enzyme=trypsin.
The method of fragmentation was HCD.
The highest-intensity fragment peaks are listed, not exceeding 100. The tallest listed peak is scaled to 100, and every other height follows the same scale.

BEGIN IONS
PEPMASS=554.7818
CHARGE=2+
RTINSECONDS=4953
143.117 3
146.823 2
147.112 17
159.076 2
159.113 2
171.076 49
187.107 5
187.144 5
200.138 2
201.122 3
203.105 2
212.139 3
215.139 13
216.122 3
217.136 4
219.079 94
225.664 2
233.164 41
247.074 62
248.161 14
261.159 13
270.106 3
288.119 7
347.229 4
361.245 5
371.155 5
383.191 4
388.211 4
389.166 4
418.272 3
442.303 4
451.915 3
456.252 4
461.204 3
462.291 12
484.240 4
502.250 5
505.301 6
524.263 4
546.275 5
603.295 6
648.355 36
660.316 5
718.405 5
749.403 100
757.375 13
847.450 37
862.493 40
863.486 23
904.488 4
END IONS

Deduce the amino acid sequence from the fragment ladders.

Precursor: m/z 554.7818; charge: 2+; neutral mass: 1107.549 Da.

y series, C-terminal end first, starting from the mass of water plus a proton (19.018):
y1 147.112: +128.094 = K
y2 248.161: +101.049 = T
y3 361.245: +113.084 = L/I
y4 462.291: +101.046 = T
y? 648.355: +186.064 = a gap that fits W, or A + D, or E + G (order open)
y? 749.403: +101.048 = T
y? 862.493: +113.090 = L/I
Intact peptide (MH+) less the final y ion: 246.06 = a gap that fits D + M (order open)

b ladder from the N-terminus, baseline proton = 1.007:
b2 247.074: +246.067 = a gap that fits D + M (order open)
b4 461.204: +214.130 = a gap that fits L/I + T (order open)

The steps fix [246.067 Da]LT[186.064 Da]TLTK, where a mass stands for residues that they leave open. L = Leu or Ile.

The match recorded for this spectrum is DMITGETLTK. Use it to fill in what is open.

Gap 246.067 -> DM (246.067)
Gap 186.064 -> GE (186.064)
Peptide mass: 1107.548 Da (calculated).

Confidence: 0.99
Interpreted peaks:
  147.112 y1
  248.161 y2
  361.245 y3
  462.291 y4
  648.355 y6
  749.403 y7
  862.493 y8
  247.074 b2
  461.204 b4
  219.079 a2
  546.275 prec-NH3²⁺
  159.076 int. TG
  187.144 int. IT-CO
  215.139 int. IT
  270.106 int. TGE-H2O
  288.119 int. TGE
  389.166 int. TGET